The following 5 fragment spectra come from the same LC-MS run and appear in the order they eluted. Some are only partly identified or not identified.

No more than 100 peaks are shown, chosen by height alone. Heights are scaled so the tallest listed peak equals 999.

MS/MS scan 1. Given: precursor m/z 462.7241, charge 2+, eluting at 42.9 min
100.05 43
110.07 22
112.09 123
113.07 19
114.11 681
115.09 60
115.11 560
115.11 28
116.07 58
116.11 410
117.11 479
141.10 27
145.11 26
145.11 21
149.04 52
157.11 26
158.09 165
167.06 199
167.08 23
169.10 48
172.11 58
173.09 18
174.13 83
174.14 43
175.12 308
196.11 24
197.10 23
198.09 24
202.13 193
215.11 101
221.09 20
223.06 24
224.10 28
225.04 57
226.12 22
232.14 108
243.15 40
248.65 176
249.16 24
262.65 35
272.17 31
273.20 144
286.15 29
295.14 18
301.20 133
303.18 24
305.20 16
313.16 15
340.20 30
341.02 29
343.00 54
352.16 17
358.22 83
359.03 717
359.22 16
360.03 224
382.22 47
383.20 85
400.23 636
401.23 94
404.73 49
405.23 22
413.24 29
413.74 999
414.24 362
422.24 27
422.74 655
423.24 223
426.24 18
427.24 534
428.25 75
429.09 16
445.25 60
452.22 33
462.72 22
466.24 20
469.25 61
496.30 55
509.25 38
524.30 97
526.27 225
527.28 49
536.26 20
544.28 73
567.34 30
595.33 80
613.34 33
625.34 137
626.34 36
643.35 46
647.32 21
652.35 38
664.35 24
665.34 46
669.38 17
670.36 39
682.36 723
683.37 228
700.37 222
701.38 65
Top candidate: [iTRAQ4plex]-GVGS[Phospho]PAGR, high
PTMs: an iTRAQ 4-plex tag on the N-terminus and phosphorylation on S4 | Cleavages seen: 7 of 7 | Precursor neutral mass: 923.434 Da
Peaks accounted for: 112.09 = immonium R-NH3, 114.11 = tag reporter, 115.11 = tag reporter, 115.11 = tag reporter, 116.11 = tag reporter, 117.11 = tag reporter, 141.10 = PA-CO internal, 145.11 = cleaved tag, 157.11 = y(1)-H2O, 158.09 = y(1)-NH3, 169.10 = PA internal, 174.13 = a(1), 175.12 = y(1), 202.13 = b(1), 215.11 = y(2)-NH3, 226.12 = PAG internal, 232.14 = y(2), 273.20 = a(2), 286.15 = y(3)-NH3, 301.20 = b(2), 303.18 = y(3), 358.22 = b(3), 359.22 = b(3) 13C, 382.22 = y(4)-H2O, 383.20 = y(4)-NH3, 400.23 = y(4), 401.23 = y(4) 13C, 413.74 = p-H3PO4²⁺, 414.24 = p-H3PO4²⁺ 13C, 427.24 = b(4)-H3PO4, 428.25 = b(4)-H3PO4 13C, 462.72 = p²⁺, 469.25 = y(5)-H3PO4, 524.30 = b(5)-H3PO4, 526.27 = y(6)-H3PO4, 527.28 = y(6)-H3PO4 13C, 595.33 = b(6)-H3PO4, 625.34 = y(7)-H3PO4, 626.34 = y(7)-H3PO4 13C, 652.35 = b(7)-H3PO4

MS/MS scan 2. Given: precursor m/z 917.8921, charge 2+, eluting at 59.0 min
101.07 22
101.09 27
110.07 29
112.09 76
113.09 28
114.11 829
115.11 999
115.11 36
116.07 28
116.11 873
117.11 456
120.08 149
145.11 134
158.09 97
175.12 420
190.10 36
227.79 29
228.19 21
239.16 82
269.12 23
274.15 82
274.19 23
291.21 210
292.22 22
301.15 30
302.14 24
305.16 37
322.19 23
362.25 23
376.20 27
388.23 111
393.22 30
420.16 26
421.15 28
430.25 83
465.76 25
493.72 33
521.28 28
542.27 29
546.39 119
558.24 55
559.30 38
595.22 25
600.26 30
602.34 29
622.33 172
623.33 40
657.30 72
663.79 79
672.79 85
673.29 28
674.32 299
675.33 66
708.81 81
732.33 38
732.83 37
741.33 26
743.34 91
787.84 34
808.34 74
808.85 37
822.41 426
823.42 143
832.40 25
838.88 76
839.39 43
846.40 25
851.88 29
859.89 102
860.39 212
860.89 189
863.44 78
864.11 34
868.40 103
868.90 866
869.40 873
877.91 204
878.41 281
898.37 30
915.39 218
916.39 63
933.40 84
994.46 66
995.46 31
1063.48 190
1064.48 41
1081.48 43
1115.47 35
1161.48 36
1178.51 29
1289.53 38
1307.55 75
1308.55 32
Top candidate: [iTRAQ4plex]-EREDS[Phospho]GDAETQAFR, high
PTMs: an iTRAQ 4-plex tag on the N-terminus and phosphorylation on S5 | Cleavages seen: 11 of 13 | Precursor neutral mass: 1833.770 Da
Peaks accounted for: 101.07 = immonium Q, 112.09 = immonium R-NH3, 114.11 = tag reporter, 115.11 = tag reporter, 115.11 = tag reporter, 116.11 = tag reporter, 117.11 = tag reporter, 120.08 = immonium F, 145.11 = cleaved tag, 158.09 = y(1)-NH3, 175.12 = y(1), 274.15 = b(1), 301.15 = TQA internal, 302.14 = AET internal, 305.16 = y(2)-NH3, 322.19 = y(2), 376.20 = y(3)-NH3, 393.22 = y(3), 430.25 = b(2), 493.72 = b(8)-H3PO4²⁺, 521.28 = y(4), 542.27 = b(3)-NH3, 558.24 = b(9)-H3PO4²⁺, 559.30 = b(3), 622.33 = y(5), 623.33 = y(5) 13C, 657.30 = b(4)-NH3, 672.79 = b(11)-H3PO4²⁺, 673.29 = b(11)-H3PO4²⁺ 13C, 674.32 = b(4), 675.33 = b(4) 13C, 732.33 = y(13)-H3PO4²⁺, 732.83 = y(13)-H3PO4²⁺ 13C, 743.34 = b(5)-H3PO4, 822.41 = y(7), 823.42 = y(7) 13C, 868.90 = p-H3PO4²⁺, 869.40 = p-H3PO4²⁺ 13C, 915.39 = b(7)-H3PO4, 916.39 = b(7)-H3PO4 13C, 994.46 = y(9), 995.46 = y(9) 13C, 1063.48 = y(10)-H3PO4, 1064.48 = y(10)-H3PO4 13C, 1115.47 = b(9)-H3PO4, 1178.51 = y(11)-H3PO4, 1307.55 = y(12)-H3PO4, 1308.55 = y(12)-H3PO4 13C

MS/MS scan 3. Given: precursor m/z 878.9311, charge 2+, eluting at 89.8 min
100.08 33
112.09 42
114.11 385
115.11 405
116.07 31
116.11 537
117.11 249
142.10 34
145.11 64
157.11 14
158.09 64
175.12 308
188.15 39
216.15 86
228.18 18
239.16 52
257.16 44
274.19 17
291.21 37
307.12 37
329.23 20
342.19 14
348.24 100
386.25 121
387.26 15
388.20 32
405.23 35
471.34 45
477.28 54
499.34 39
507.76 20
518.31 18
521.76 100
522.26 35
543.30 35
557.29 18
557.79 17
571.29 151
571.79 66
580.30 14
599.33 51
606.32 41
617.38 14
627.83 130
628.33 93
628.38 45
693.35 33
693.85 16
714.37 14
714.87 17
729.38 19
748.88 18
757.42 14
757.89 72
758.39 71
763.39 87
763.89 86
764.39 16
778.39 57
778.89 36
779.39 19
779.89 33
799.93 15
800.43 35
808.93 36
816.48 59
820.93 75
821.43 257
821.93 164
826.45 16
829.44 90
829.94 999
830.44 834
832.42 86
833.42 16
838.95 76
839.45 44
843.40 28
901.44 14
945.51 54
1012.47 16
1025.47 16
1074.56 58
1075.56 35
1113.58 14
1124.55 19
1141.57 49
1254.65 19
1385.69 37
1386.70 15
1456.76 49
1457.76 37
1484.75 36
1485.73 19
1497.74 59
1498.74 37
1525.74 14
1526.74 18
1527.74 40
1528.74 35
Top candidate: [iTRAQ4plex]-S[Phospho]QSREEQAVLMVR, medium; alternatively [iTRAQ4plex]-SQS[Phospho]REEQAVLMVR, very low
The fragments leave the site open.
Precursor neutral mass: 1755.848 Da
Peaks accounted for (best match): 112.09 = immonium R-NH3, 114.11 = tag reporter, 115.11 = tag reporter, 116.11 = tag reporter, 117.11 = tag reporter, 145.11 = cleaved tag, 157.11 = y(1)-H2O, 158.09 = y(1)-NH3, 175.12 = y(1), 257.16 = y(2)-NH3, 274.19 = y(2), 342.19 = b(2)-H3PO4, 388.20 = y(3)-NH3, 405.23 = y(3), 518.31 = y(4), 521.76 = b(8)-H3PO4²⁺, 522.26 = b(8)-H3PO4²⁺ 13C, 571.29 = b(9)-H3PO4²⁺, 571.79 = b(9)-H3PO4²⁺ 13C, 617.38 = y(5), 627.83 = b(10)-H3PO4²⁺, 628.33 = b(10)-H3PO4²⁺ 13C, 693.35 = b(11)-H3PO4²⁺, 693.85 = b(11)-H3PO4²⁺ 13C, 714.37 = b(5)-H3PO4, 714.87 = y(12)-NH3²⁺, 816.48 = y(7), 829.94 = p-H3PO4²⁺, 830.44 = p-H3PO4²⁺ 13C, 843.40 = b(6)-H3PO4, 945.51 = y(8), 1074.56 = y(9), 1075.56 = y(9) 13C, 1141.57 = b(9)-H3PO4, 1254.65 = b(10)-H3PO4, 1385.69 = b(11)-H3PO4, 1386.70 = b(11)-H3PO4 13C

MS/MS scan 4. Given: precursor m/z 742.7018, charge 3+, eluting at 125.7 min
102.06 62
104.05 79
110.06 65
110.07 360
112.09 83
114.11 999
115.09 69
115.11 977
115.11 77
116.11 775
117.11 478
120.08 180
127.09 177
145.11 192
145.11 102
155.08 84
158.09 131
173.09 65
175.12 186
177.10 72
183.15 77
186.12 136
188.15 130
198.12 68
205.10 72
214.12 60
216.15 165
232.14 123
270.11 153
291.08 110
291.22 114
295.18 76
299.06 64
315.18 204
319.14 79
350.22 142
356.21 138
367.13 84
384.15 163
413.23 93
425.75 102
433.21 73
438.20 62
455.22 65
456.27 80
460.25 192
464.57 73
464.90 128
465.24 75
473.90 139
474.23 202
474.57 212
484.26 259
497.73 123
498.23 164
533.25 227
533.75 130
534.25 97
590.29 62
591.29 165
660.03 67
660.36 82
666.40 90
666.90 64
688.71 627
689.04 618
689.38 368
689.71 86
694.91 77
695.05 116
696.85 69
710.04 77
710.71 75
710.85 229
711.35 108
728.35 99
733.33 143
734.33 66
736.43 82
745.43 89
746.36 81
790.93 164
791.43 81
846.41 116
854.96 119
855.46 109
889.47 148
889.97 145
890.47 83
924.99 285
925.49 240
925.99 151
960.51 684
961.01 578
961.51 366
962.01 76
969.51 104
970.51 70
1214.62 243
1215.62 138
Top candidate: [iTRAQ4plex]-AAS[Phospho]GAPLRPATVLGTM[Oxidation]EMGR, low; alternatively [iTRAQ4plex]-AAS[Phospho]GAPLRPATVLGTMEM[Oxidation]GR, low
The fragments leave the site open.
Precursor neutral mass: 2225.084 Da
Peaks accounted for (best match): 102.06 = immonium E, 104.05 = immonium M, 112.09 = immonium R-NH3, 114.11 = tag reporter, 115.11 = tag reporter, 115.11 = tag reporter, 116.11 = tag reporter, 117.11 = tag reporter, 145.11 = cleaved tag, 158.09 = y(1)-NH3, 175.12 = y(1), 188.15 = a(1), 216.15 = b(1), 232.14 = y(2), 356.21 = b(3)-H3PO4, 413.23 = b(4)-H3PO4, 425.75 = b(8)-H3PO4²⁺, 484.26 = b(5)-H3PO4, 591.29 = y(11)²⁺, 666.40 = b(13)-H3PO4²⁺, 666.90 = b(13)-H3PO4²⁺ 13C, 694.91 = b(14)-H3PO4²⁺, 710.04 = p-H3PO4³⁺, 733.33 = y(7)-CH4SO, 734.33 = y(7)-CH4SO 13C, 745.43 = b(15)-H3PO4²⁺, 846.41 = y(8)-CH4SO, 1214.62 = y(12)-CH4SO, 1215.62 = y(12)-CH4SO 13C

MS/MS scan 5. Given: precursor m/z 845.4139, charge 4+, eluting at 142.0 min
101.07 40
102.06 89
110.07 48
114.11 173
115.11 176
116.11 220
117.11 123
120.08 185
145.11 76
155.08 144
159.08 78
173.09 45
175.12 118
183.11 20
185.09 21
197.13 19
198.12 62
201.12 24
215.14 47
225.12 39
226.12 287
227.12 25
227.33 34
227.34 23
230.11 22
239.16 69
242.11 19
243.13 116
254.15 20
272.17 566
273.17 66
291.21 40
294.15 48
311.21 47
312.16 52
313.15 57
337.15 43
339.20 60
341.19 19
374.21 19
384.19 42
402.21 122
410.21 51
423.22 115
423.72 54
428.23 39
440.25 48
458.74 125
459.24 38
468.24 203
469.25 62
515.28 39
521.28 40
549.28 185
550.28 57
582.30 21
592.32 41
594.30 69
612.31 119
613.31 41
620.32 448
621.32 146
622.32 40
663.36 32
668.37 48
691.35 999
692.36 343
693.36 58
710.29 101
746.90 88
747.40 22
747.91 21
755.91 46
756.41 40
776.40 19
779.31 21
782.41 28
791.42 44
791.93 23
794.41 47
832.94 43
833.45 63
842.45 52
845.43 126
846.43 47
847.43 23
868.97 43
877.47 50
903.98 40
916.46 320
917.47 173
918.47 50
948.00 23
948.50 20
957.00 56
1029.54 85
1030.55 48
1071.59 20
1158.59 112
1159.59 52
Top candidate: [iTRAQ4plex]-AGEFAAPGALELSAATASASQAK[iTRAQ4plex]LS[Phospho]PSSS[Phospho]PR, fairly high
PTMs: an iTRAQ 4-plex tag on the N-terminus, an iTRAQ 4-plex tag on K23, phosphorylation on S25 and phosphorylation on S29 | Cleavages seen: 10 of 30 | Precursor neutral mass: 3377.626 Da
Peaks accounted for: 101.07 = immonium Q, 102.06 = immonium E, 114.11 = tag reporter, 115.11 = tag reporter, 116.11 = tag reporter, 117.11 = tag reporter, 120.08 = immonium F, 145.11 = cleaved tag, 155.08 = PG internal, 159.08 = SA internal, 173.09 = AT internal, 175.12 = y(1), 183.11 = LS-H2O internal, 185.09 = PS internal, 201.12 = LS internal, 215.14 = LE-CO internal, 225.12 = LE-H2O internal, 226.12 = APG internal, 227.12 = APG internal 13C, 230.11 = SAA internal, 243.13 = LE internal, 272.17 = y(2), 273.17 = y(2) 13C, 339.20 = PGAL internal, 341.19 = y(3)-H3PO4, 374.21 = a(3), 402.21 = b(3), 428.23 = y(4)-H3PO4, 468.24 = PGALE internal, 469.25 = PGALE internal 13C, 521.28 = a(4), 549.28 = b(4), 550.28 = b(4) 13C, 592.32 = a(5), 612.31 = y(6)-H3PO4, 613.31 = y(6)-H3PO4 13C, 620.32 = b(5), 621.32 = b(5) 13C, 622.32 = b(5) 13C2, 691.35 = b(6), 692.36 = b(6) 13C, 693.36 = b(6) 13C2, 710.29 = y(6), 779.31 = y(7)-H3PO4, 916.46 = b(9), 917.47 = b(9) 13C, 918.47 = b(9) 13C2, 1029.54 = b(10), 1030.55 = b(10) 13C, 1158.59 = b(11), 1159.59 = b(11) 13C

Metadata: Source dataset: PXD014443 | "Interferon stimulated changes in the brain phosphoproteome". The sample originates from Mus musculus. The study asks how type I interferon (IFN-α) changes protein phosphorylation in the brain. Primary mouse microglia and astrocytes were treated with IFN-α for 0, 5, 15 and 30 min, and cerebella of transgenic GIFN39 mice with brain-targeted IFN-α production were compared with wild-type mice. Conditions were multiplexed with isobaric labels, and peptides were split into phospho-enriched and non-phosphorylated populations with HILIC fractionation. Sample details: material: primary astrocytes; extract: singly phosphorylated peptides; fraction: 2. The protease used was trypsin. The spectra were recorded on Q Exactive.